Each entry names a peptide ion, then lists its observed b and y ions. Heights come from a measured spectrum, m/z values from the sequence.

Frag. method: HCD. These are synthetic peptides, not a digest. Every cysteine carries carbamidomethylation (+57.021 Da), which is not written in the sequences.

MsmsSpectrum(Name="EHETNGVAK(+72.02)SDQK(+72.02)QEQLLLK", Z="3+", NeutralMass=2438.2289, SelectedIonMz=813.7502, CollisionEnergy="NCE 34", mz_array=[1672.912,1601.875,1568.719,1401.758,1368.603,1314.726,1240.544,1199.699,1125.517,1071.641,1038.485,871.525,838.369,767.332,743.466,668.263,614.424,611.242,536.324,497.199,486.365,396.151,373.281,267.109,260.197,147.113], intensity_array=[5,6,6,47,23,29,16,18,11,59,42,84,90,100,57,55,33,11,7,14,43,48,56,56,91,87], ion=["y13","y12","b13","y11","b12","y10","b11","y9","b10","y8","b9","y7","b8","b7","y6","b6","y5","b5","y8^2+","b4","y4","b3","y3","b2","y2","y1"])

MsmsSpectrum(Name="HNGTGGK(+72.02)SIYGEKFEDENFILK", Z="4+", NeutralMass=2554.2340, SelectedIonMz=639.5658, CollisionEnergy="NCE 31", mz_array=[1631.795,1468.732,1411.710,1401.676,1282.668,1273.581,1154.573,1087.517,1018.453,1007.504,924.453,916.459,896.910,878.462,872.943,839.397,816.401,811.369,774.876,763.435,734.870,728.327,724.337,701.341,679.305,641.838,641.290,634.392,544.603,544.262,524.221,520.349,467.200,462.730,439.735,410.178,406.188,382.184,373.281,363.177,362.672,309.131,262.614,260.197,252.109,242.117,234.104,187.144,147.113], intensity_array=[1,1,2,1,4,1,23,1,1,19,11,39,1,13,16,1,100,32,1,11,47,1,38,1,2,18,1,7,1,2,21,8,10,1,24,11,21,3,9,6,15,5,1,43,19,1,2,1,38], ion=["y13","y12","y11","b13","y10","b12","y9","b10","b18^2+","y8","b9","y15^2+","b16^2+","y7","y14^2+","b15^2+","y13^2+","b8","b14^2+","y6","y12^2+","b19^3+","b7","b13^2+","b18^3+","y10^2+","b17^3+","y5","y13^3+","b10^2+","b6","y4","b5","b9^2+","y7^2+","b4","b8^2+","b11^3+","y3","b10^3+","b7^2+","b3","b6^2+","y2","b2","b7^3+","b5^2+","y3^2+","y1"])

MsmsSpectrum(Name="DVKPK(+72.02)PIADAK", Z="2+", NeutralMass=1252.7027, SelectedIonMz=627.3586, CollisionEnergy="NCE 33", mz_array=[1039.615,1036.567,921.540,911.520,850.503,814.467,640.366,614.351,569.845,520.311,456.263,440.250,404.214,333.177,218.150,215.103,147.113], intensity_array=[6,13,3,100,2,7,6,62,7,38,25,3,7,7,39,4,25], ion=["y9","b9","b8","y8","b7","y7","b5","y6","y10^2+","y9^2+","y8^2+","b4","y4","y3","y2","b2","y1"])

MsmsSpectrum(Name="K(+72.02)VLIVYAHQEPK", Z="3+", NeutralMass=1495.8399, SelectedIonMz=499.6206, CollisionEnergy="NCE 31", mz_array=[1084.579,971.495,872.426,788.492,709.363,675.874,648.869,638.326,625.428,599.335,542.793,526.360,501.267,486.251,436.717,430.268,413.276,394.749,373.208,355.185,319.666,313.218,300.192,244.166,147.113], intensity_array=[2,51,69,9,27,15,4,40,1,44,27,7,25,48,3,4,29,5,5,21,38,1,81,80,100], ion=["y9","y8","y7","b6","y6","b11^2+","y11^2+","y5","b5","y10^2+","y9^2+","b4","y4","y8^2+","y7^2+","b7^2+","b3","b6^2+","y3","y6^2+","y5^2+","b5^2+","b2","y2","y1"])

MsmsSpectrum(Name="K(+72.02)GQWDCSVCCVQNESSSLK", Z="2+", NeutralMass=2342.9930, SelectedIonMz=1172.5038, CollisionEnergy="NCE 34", mz_array=[991.505,892.437,764.378,687.310,650.336,572.283,521.293,434.261,386.203,347.229,260.197,258.145,147.113], intensity_array=[16,22,31,15,11,17,37,17,100,18,7,39,13], ion=["y9","y8","y7","b5","y6","b4","y5","y4","b3","y3","y2","b2","y1"])

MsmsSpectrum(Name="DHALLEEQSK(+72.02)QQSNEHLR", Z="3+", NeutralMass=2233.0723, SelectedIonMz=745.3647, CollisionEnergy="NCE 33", mz_array=[1298.645,1211.613,1023.474,1011.497,991.500,955.982,936.442,899.440,883.438,842.898,808.384,755.379,713.855,679.341,668.347,649.826,606.310,554.305,550.298,506.252,437.214,425.262,378.193,324.130,288.203,253.093,213.135,175.119], intensity_array=[22,22,17,76,6,7,24,5,77,6,23,70,20,34,23,7,4,13,31,5,49,33,3,79,32,100,3,58], ion=["y10","y9","b9","y8","y16^2+","y15^2+","b8","y14^2+","y7","y13^2+","b7","y6","y11^2+","b6","y5","y10^2+","y9^2+","y4","b5","y8^2+","b4","y3","y6^2+","b3","y2","b2","y3^2+","y1"])

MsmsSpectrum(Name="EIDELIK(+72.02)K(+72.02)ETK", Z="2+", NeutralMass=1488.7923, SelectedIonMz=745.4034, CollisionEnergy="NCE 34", mz_array=[1247.673,1003.603,890.519,777.435,577.319,487.203,377.203,358.161,248.160,243.134,147.113], intensity_array=[14,27,51,100,66,16,18,53,34,24,70], ion=["y9","y7","y6","y5","y4","b4","y3","b3","y2","b2","y1"])

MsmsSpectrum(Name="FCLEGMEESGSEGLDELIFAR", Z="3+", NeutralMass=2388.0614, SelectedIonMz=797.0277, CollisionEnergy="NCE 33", mz_array=[1522.738,1413.530,1393.696,1306.664,1249.642,1162.610,1140.434,1083.412,1033.568,996.380,976.546,867.338,863.462,748.435,738.295,619.393,607.254,550.233,506.309,421.190,393.224,308.106,246.156,175.119], intensity_array=[3,5,11,13,13,22,3,4,89,7,26,11,100,43,15,36,6,11,60,13,72,44,20,32], ion=["y14","b13","y13","y12","y11","y10","b10","b9","y9","b8","y8","b7","y7","y6","b6","y5","b5","b4","y4","b3","y3","b2","y2","y1"])

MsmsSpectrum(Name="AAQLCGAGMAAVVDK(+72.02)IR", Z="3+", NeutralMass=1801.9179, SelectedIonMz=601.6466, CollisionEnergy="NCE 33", mz_array=[1259.678,1131.619,943.557,872.520,801.483,729.335,702.414,603.346,601.276,488.319,384.224,351.711,288.203,271.140,175.119,143.081], intensity_array=[3,5,18,30,39,3,100,64,3,27,5,3,10,13,26,6], ion=["y12","y10","y8","y7","y6","b8","y5","y4","b6","y3","b4","y5^2+","y2","b3","y1","b2"])

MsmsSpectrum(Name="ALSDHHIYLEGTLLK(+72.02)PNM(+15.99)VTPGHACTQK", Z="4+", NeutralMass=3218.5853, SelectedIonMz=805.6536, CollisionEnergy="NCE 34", mz_array=[1563.817,1450.733,1337.648,1236.601,1179.579,1050.537,937.453,801.367,782.412,774.389,725.870,669.328,661.305,618.804,590.293,525.772,524.246,469.230,401.187,387.698,376.219,275.171,272.160,185.128,147.113], intensity_array=[23,15,12,15,53,37,70,20,4,100,12,32,88,39,40,37,12,53,6,15,13,5,11,21,18], ion=["b14","b13","b12","b11","b10","b9","b8","y7","b14^2+","b7","b13^2+","b12^2+","b6","b11^2+","b10^2+","b9^2+","b5","b8^2+","y7^2+","b7^2+","y3","y2","b3","b2","y1"])

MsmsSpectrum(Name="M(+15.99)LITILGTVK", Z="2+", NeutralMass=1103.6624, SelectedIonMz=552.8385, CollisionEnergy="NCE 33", mz_array=[957.634,844.550,731.466,630.419,517.334,475.258,404.250,374.211,347.229,261.127,246.181,147.113], intensity_array=[10,81,100,23,39,4,28,51,8,57,9,14], ion=["y9","y8","y7","y6","y5","b4","y4","b3","y3","b2","y2","y1"])

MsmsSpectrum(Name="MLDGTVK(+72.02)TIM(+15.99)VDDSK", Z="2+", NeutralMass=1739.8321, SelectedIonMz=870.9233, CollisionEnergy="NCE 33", mz_array=[1496.715,1381.688,1324.667,1223.619,1124.550,924.434,918.460,823.387,817.412,710.303,617.296,612.313,563.267,562.779,518.228,464.199,417.180,360.159,349.172,245.132,234.145,147.113], intensity_array=[27,21,9,38,100,93,4,35,5,49,4,5,32,4,9,40,5,23,23,39,43,20], ion=["y13","y12","y11","y10","y9","y8","b8","y7","b7","y6","b6","y10^2+","y5","y9^2+","b5","y4","b4","b3","y3","b2","y2","y1"])